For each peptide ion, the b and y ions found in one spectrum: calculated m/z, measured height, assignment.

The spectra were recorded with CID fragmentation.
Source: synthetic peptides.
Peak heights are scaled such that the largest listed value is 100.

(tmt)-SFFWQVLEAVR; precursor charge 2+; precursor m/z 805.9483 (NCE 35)
274.187 : 3.0 <y2>
317.202 : 33.0 <b1>
343.713 : 2.0 <y6²⁺>
345.224 : 45.0 <y3>
407.743 : 3.0 <y7²⁺>
464.271 : 50.0 <b2>
474.267 : 13.0 <y4>
587.351 : 30.0 <y5>
611.339 : 93.0 <b3>
686.420 : 33.0 <y6>
797.418 : 77.0 <b4>
814.478 : 34.0 <y7>
925.477 : 100.0 <b5>
1000.557 : 88.0 <y8>
1024.545 : 88.0 <b6>
1137.629 : 43.0 <b7>
1147.626 : 72.0 <y9>
1266.672 : 71.0 <b8>
1294.694 : 57.0 <y10>
1337.709 : 33.0 <b9>
1436.778 : 31.0 <b10>

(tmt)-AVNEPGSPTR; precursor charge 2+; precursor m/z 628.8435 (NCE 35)
301.207 : 12.0 <b1>
372.188 : 3.0 <y7²⁺>
373.219 : 5.0 <y3>
400.276 : 12.0 <b2>
460.251 : 2.0 <y4>
514.319 : 16.0 <b3>
517.273 : 2.0 <y5>
614.326 : 100.0 <y6>
643.361 : 64.0 <b4>
740.414 : 1.0 <b5>
743.368 : 2.0 <y7>
797.435 : 3.0 <b6>
857.411 : 13.0 <y8>
884.468 : 18.0 <b7>
956.480 : 11.0 <y9>
1082.568 : 5.0 <b9>

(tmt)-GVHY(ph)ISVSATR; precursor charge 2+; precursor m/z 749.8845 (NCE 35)
276.167 : 14.0 <y2>
287.192 : 45.0 <b1>
347.204 : 15.0 <y3>
367.214 : 2.0 <y7²⁺>
386.260 : 75.0 <b2>
434.236 : 100.0 <y4>
440.220 : 16.0 <b5²⁺>
483.736 : 27.0 <b6²⁺>
523.319 : 64.0 <b3>
533.304 : 31.0 <y5>
557.258 : 24.0 <y9²⁺>
576.786 : 8.0 <b8²⁺>
606.792 : 7.0 <y10²⁺>
612.305 : 6.0 <b9²⁺>
620.336 : 66.0 <y6>
662.829 : 21.0 <b10²⁺>
733.420 : 64.0 <y7>
766.349 : 44.0 <b4>
879.433 : 60.0 <b5>
966.465 : 25.0 <b6>
976.450 : 51.0 <y8>
1065.533 : 42.0 <b7>
1113.509 : 99.0 <y9>
1152.565 : 6.0 <b8>
1212.577 : 23.0 <y10>
1223.602 : 5.0 <b9>
1324.650 : 31.0 <b10>

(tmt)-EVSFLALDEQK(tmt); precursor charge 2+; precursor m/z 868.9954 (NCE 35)
359.213 : 34.0 <b1>
376.276 : 20.0 <y1>
431.248 : 1.0 <y5²⁺>
458.281 : 28.0 <b2>
504.334 : 29.0 <y2>
545.313 : 28.0 <b3>
633.377 : 100.0 <y3>
692.382 : 47.0 <b4>
748.404 : 42.0 <y4>
805.466 : 61.0 <b5>
861.488 : 3.0 <y5>
876.503 : 51.0 <b6>
932.525 : 65.0 <y6>
989.587 : 28.0 <b7>
1045.609 : 38.0 <y7>
1104.614 : 83.0 <b8>
1192.677 : 21.0 <y8>
1233.656 : 20.0 <b9>
1279.710 : 42.0 <y9>
1361.715 : 11.0 <b10>
1378.778 : 24.0 <y10>

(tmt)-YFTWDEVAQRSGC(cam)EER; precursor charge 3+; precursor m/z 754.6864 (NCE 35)
304.162 : 27.0 <y2>
393.234 : 10.0 <b1>
433.204 : 1.0 <y3>
447.198 : 1.0 <y7²⁺>
511.228 : 2.0 <y8²⁺>
540.302 : 9.0 <b2>
546.746 : 3.0 <y9²⁺>
593.235 : 2.0 <y4>
596.280 : 43.0 <y10²⁺>
641.350 : 14.0 <b3>
650.256 : 8.0 <y5>
660.802 : 75.0 <y11²⁺>
718.315 : 11.0 <y12²⁺>
737.288 : 19.0 <y6>
763.385 : 7.0 <b10²⁺>
806.901 : 2.0 <b11²⁺>
811.355 : 3.0 <y13²⁺>
827.429 : 8.0 <b4>
835.412 : 4.0 <b12²⁺>
861.879 : 11.0 <y14²⁺>
915.428 : 12.0 <b13²⁺>
935.413 : 29.0 <y15²⁺>
942.456 : 74.0 <b5>
979.949 : 100.0 <b14²⁺>
1044.470 : 55.0 <b15²⁺>
1071.499 : 31.0 <b6>
1170.567 : 7.0 <b7>
1241.604 : 4.0 <b8>
1320.596 : 1.0 <y11>
1369.663 : 1.0 <b9>

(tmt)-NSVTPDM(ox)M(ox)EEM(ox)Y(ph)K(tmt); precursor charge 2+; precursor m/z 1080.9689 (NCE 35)
344.213 : 7.0 <b1>
376.276 : 5.0 <y1>
431.245 : 15.0 <b2>
530.314 : 50.0 <b3>
586.234 : 1.0 <y6²⁺>
619.305 : 4.0 <y2>
631.361 : 81.0 <b4>
728.414 : 2.0 <b5>
766.341 : 13.0 <y3>
816.316 : 3.0 <y10²⁺>
843.441 : 100.0 <b6>
895.383 : 4.0 <y4>
909.366 : 8.0 <y12²⁺>
990.476 : 12.0 <b7>
1024.426 : 17.0 <y5>
1137.512 : 3.0 <b8>
1171.461 : 6.0 <y6>
1266.554 : 14.0 <b9>
1318.497 : 42.0 <y7>
1395.597 : 13.0 <b10>
1433.524 : 8.0 <y8>
1530.577 : 39.0 <y9>
1542.632 : 3.0 <b11>
1631.624 : 21.0 <y10>
1730.693 : 4.0 <y11>
1785.662 : 3.0 <b12>
1817.725 : 2.0 <y12>

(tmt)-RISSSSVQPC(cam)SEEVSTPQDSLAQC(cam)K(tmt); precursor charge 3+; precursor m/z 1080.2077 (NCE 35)
376.276 : 11.4 <y1>
386.271 : 4.5 <b1>
424.245 : 3.4 <b6²⁺>
473.780 : 1.1 <b7²⁺>
499.355 : 2.3 <b2>
536.306 : 15.9 <y2>
537.809 : 14.8 <b8²⁺>
586.387 : 6.8 <b3>
589.805 : 1.1 <y8²⁺>
638.332 : 31.8 <y9²⁺>
664.365 : 13.6 <y3>
666.351 : 6.8 <b10²⁺>
688.856 : 9.1 <y10²⁺>
709.867 : 2.3 <b11²⁺>
732.372 : 5.7 <y11²⁺>
735.402 : 45.5 <y4>
760.451 : 6.8 <b5>
774.388 : 21.6 <b12²⁺>
781.906 : 3.4 <y12²⁺>
838.909 : 45.5 <b13²⁺>
846.427 : 5.7 <y13²⁺>
847.484 : 1.1 <b6>
848.486 : 17.0 <y5>
888.443 : 54.5 <b14²⁺>
910.949 : 1.1 <y14²⁺>
931.959 : 37.5 <b15²⁺>
935.518 : 56.8 <y6>
946.552 : 25.0 <b7>
982.483 : 37.5 <b16²⁺>
1031.010 : 10.2 <b17²⁺>
1034.480 : 3.4 <y16²⁺>
1050.545 : 22.7 <y7>
1095.039 : 5.7 <b18²⁺>
1147.036 : 4.5 <y18²⁺>
1152.552 : 68.2 <b19²⁺>
1171.663 : 3.4 <b9>
1178.604 : 4.5 <y8>
1196.068 : 9.1 <b20²⁺>
1196.570 : 2.3 <y19²⁺>
1240.086 : 5.7 <y20²⁺>
1252.610 : 19.3 <b21²⁺>
1275.656 : 100.0 <y9>
1283.602 : 1.1 <y21²⁺>
1288.129 : 18.2 <b22²⁺>
1331.694 : 4.5 <b10>
1352.158 : 17.0 <b23²⁺>
1376.704 : 26.1 <y10>
1427.176 : 6.8 <y24²⁺>
1432.174 : 6.8 <b24²⁺>
1463.736 : 30.7 <y11>
1547.769 : 6.8 <b12>
1562.805 : 9.1 <y12>
1676.811 : 4.5 <b13>
1691.847 : 3.4 <y13>
1775.880 : 13.6 <b14>
1862.911 : 5.7 <b15>
1907.922 : 2.3 <y15>
1963.959 : 17.0 <b16>

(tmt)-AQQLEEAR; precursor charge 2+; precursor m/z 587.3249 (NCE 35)
175.119 : 6.0 <y1>
246.156 : 60.0 <y2>
301.207 : 9.0 <b1>
373.196 : 3.0 <y6²⁺>
375.199 : 22.0 <y3>
429.266 : 12.0 <b2>
504.241 : 4.0 <y4>
557.324 : 21.0 <b3>
617.325 : 5.0 <y5>
670.409 : 18.0 <b4>
745.384 : 7.0 <y6>
799.451 : 45.0 <b5>
873.442 : 10.0 <y7>
928.494 : 100.0 <b6>
999.531 : 18.0 <b7>

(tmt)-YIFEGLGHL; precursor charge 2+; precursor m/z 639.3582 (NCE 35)
269.161 : 9.0 <y2>
326.182 : 8.0 <y3>
393.234 : 4.0 <b1>
439.266 : 2.0 <y4>
496.288 : 12.0 <y5>
506.318 : 5.0 <b2>
573.811 : 100.0 <b8²⁺>
625.330 : 2.0 <y6>
653.386 : 4.0 <b3>
772.399 : 2.0 <y7>
782.429 : 18.0 <b4>
839.450 : 12.0 <b5>
885.483 : 2.0 <y8>
952.534 : 29.0 <b6>
1009.556 : 57.0 <b7>

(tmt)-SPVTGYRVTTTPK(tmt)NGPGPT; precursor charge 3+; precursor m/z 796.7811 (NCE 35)
317.202 : 15.0 <b1>
371.193 : 4.0 <y4>
428.214 : 3.0 <y5>
495.782 : 7.0 <b7²⁺>
498.787 : 2.0 <y8²⁺>
513.323 : 7.0 <b3>
542.257 : 2.0 <y6>
545.316 : 2.0 <b8²⁺>
549.311 : 1.0 <y9²⁺>
595.840 : 4.0 <b9²⁺>
599.835 : 1.0 <y10²⁺>
614.371 : 6.0 <b4>
646.364 : 6.0 <b10²⁺>
650.359 : 3.0 <y11²⁺>
671.393 : 6.0 <b5>
696.888 : 14.0 <b11²⁺>
745.414 : 5.0 <b12²⁺>
777.944 : 4.0 <y13²⁺>
834.456 : 5.0 <b6>
859.475 : 3.0 <y14²⁺>
887.986 : 7.0 <y15²⁺>
899.515 : 4.0 <y7>
924.043 : 10.0 <b13²⁺>
938.510 : 9.0 <y16²⁺>
981.065 : 14.0 <b14²⁺>
988.044 : 5.0 <y17²⁺>
990.557 : 3.0 <b7>
996.568 : 29.0 <y8>
1009.575 : 17.0 <b15²⁺>
1036.571 : 100.0 <y18²⁺>
1058.102 : 5.0 <b16²⁺>
1086.613 : 12.0 <b17²⁺>
1089.625 : 2.0 <b8>
1097.615 : 7.0 <y9>
1190.673 : 1.0 <b9>
1198.663 : 4.0 <y10>
1291.721 : 1.0 <b10>
1299.711 : 4.0 <y11>
1392.768 : 4.0 <b11>
1398.779 : 2.0 <y12>